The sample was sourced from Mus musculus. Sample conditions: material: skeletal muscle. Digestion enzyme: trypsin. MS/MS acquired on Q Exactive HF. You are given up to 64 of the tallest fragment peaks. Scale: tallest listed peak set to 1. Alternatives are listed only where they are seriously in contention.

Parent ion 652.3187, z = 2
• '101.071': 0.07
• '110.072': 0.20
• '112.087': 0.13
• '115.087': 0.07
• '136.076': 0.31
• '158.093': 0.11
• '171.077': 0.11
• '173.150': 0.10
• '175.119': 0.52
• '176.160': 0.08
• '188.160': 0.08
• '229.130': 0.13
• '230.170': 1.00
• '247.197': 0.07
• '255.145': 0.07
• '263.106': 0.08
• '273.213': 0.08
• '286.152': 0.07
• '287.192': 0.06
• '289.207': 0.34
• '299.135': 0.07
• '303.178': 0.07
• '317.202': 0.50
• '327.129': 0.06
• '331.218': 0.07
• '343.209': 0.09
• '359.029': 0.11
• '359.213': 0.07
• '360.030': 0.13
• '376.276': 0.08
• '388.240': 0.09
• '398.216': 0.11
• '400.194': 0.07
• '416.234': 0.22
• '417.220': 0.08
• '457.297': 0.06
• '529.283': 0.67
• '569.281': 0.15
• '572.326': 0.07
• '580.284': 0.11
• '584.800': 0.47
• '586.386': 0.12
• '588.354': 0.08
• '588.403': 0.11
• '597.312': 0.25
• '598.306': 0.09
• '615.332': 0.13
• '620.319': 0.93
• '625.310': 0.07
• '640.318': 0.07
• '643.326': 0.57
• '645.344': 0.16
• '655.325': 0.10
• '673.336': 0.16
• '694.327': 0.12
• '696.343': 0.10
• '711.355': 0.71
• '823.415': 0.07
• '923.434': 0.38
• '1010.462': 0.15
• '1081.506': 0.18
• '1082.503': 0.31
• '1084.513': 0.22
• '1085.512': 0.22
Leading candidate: [+229.1629]-SPDNPM[+15.9949]NQR [99%]
Mods: a TMT 6/10/11-plex tag on the N-terminus and oxidation on M6
Chemical formula: C49[13C]4H87N16[15N]O19S
Calculated monoisotopic mass: 1302.6189 Da
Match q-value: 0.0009
Protein: Coiled-coil domain-containing protein 124 (Ccdc124, Q9D8X2)
Organism: Mus musculus
Measured neutral mass: 1302.623 Da
Explained peaks:
101.071,Q immonium
112.087,R-NH3 immonium
158.093,y_1-NH3
175.119,y_1
230.170,intact tag
286.152,y_2-NH3
289.207,a_1
303.178,y_2
317.202,b_1
327.129,int(PDN)
400.194,y_3-NH3
417.220,y_3
529.283,b_3
597.312,y_5-CH4SO
615.332,a_4
620.319,prec-CH4SO^2
625.310,b_4-H2O
643.326,b_4
711.355,y_6-CH4SO
823.415,b_6-CH4SO
923.434,y_8-CH4SO